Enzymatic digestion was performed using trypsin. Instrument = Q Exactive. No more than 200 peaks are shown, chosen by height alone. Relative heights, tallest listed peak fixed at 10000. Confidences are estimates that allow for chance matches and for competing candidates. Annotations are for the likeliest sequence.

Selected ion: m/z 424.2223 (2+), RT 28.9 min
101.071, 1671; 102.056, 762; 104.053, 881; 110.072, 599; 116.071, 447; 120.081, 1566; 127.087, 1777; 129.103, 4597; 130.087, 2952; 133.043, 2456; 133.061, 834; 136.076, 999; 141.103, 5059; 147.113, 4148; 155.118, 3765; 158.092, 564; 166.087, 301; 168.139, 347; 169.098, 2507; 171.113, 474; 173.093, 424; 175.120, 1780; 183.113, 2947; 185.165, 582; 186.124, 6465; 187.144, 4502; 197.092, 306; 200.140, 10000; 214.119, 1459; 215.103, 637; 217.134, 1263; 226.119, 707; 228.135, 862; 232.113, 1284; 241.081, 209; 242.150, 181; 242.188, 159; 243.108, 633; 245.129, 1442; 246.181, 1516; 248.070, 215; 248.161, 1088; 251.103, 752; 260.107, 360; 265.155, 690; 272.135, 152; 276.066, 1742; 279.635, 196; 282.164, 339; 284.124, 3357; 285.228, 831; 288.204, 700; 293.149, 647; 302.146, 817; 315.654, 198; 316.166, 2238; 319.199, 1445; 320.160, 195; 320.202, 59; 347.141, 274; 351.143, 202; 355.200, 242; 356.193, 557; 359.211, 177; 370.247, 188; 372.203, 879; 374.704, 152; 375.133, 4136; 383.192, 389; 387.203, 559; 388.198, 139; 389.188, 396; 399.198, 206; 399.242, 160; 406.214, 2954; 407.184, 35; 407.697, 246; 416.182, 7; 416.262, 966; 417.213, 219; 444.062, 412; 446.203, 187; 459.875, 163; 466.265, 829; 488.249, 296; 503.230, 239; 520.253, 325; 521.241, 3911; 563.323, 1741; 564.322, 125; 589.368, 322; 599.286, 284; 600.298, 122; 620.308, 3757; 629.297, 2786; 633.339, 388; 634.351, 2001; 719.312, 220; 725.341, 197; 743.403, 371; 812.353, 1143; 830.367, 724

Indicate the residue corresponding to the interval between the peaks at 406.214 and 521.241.
The residue matching the gap of 115.027 is aspartate (D), residue mass 115.027.

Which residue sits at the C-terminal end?
K (lysine).

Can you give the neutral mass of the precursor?
Result 846.430 Da; calc: (m/z − 1.00728) × 2.

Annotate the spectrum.
147.113 -> y1, 246.181 -> y2, 406.214 -> y3, 521.241 -> y4, 620.308 -> y5, 228.135 -> b2, 129.103 -> y1-H2O, 130.087 -> y1-NH3, 389.188 -> y3-NH3, 503.230 -> y4-H2O, 302.146 -> y5-NH3++, 200.140 -> a2, 375.133 -> int VDC[Carbamidomethyl], 133.043 -> imm. C(cam)

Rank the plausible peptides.
NIVDC[Carbamidomethyl]VK
Probability: 0.99

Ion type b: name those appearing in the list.
b2.

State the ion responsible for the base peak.
The identity of the m/z 200.140 peak is a2: the first 2 residues (NI), charge 1+, minus CO.

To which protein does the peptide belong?
Cell division protein FtsA (ftsA, A0A0B7GTF3, Treponema phagedenis), residues 170 to 176 (other genes whose proteins hold it: 1).